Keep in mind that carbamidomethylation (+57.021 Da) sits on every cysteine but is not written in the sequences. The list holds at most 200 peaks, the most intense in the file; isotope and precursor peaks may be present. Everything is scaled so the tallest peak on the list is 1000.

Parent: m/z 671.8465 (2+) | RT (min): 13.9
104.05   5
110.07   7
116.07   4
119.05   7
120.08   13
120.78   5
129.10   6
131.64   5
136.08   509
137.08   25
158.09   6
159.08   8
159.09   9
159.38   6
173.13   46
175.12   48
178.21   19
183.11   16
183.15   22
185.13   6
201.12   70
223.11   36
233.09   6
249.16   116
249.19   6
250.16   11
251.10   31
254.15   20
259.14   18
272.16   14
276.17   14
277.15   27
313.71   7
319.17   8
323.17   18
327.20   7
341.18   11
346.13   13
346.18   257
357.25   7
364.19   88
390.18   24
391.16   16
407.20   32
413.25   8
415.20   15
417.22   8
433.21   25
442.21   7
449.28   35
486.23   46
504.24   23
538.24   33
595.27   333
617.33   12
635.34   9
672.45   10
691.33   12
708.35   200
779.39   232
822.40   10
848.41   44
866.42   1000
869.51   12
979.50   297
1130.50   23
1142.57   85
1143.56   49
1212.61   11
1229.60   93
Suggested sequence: LSYISALGMMTR (prob. 99%)
Chemical formula: C58H99N15O17S2 | Explained intensity: 89% | Cleavages seen: 11 of 11 | Observed mass: 1341.678 Da | Stretches of unproven order: none
Annotation:
175.12: y1 +R
276.17: y2 +T
407.20: y3 +M
538.24: y4 +M
595.27: y5 +G
708.35: y6 +L
779.39: y7 +A
866.42: y8 +S
979.50: y9 +I
1142.57: y10 +Y
1229.60: y11 +S
201.12: b2 +LS
364.19: b3 +Y
635.34: b6 +ISA
158.09: y1-NH3
259.14: y2-NH3
390.18: y3-NH3
848.41: y8-H2O
183.11: b2-H2O
346.18: b3-H2O
617.33: b6-H2O
173.13: a2
159.08: int SA
185.13: int AL
223.11: int SY-CO
233.09: int MT
249.16: int YI-CO
251.10: int SY
254.15: int ISA-H2O
272.16: int ISA
277.15: int YI
104.05: immonium M
136.08: immonium Y
137.08: immonium Y isotope
250.16: int YI-CO isotope

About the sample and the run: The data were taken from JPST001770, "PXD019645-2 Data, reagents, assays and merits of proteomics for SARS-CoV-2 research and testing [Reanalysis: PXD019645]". For digestion, trypsin was used. Instrument | Orbitrap Fusion Lumos.